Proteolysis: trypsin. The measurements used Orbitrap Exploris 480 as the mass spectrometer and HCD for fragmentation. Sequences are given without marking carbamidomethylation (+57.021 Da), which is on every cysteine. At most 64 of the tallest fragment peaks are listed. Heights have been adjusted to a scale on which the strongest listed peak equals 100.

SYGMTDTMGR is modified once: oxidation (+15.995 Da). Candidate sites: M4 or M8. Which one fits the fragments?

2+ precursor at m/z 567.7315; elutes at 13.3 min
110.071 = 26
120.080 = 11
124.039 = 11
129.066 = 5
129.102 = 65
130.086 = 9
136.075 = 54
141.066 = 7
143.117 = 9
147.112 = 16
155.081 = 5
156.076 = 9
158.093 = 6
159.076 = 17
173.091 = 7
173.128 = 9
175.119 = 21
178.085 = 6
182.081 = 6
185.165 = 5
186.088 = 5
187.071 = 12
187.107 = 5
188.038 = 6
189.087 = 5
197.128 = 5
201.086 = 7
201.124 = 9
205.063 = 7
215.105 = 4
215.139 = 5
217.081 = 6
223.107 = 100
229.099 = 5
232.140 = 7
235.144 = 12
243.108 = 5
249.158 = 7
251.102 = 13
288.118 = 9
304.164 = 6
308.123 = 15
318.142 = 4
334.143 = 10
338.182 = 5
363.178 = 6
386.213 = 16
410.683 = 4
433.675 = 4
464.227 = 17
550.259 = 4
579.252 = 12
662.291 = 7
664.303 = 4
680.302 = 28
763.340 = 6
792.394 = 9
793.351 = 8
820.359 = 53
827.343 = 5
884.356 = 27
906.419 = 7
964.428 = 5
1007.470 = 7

y4 at 464.227, y5 at 579.252 and y6 at 680.302 can be explained by M4 but not by M8. Modified at M4: SYGM[+15.9949]TDTMGR.

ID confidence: 99%
Annotation:
Imm-Y: 136.075
y1-NH3: 158.093
y1: 175.119
a2: 223.107
y2: 232.140
b2: 251.102
b3: 308.123
y3: 363.178
y8-H2O^2: 433.675
y4: 464.227
y5: 579.252
y6-H2O: 662.291
y6: 680.302
y7-CH4SO: 763.340
y8-CH4SO: 820.359
y7: 827.343
y8: 884.356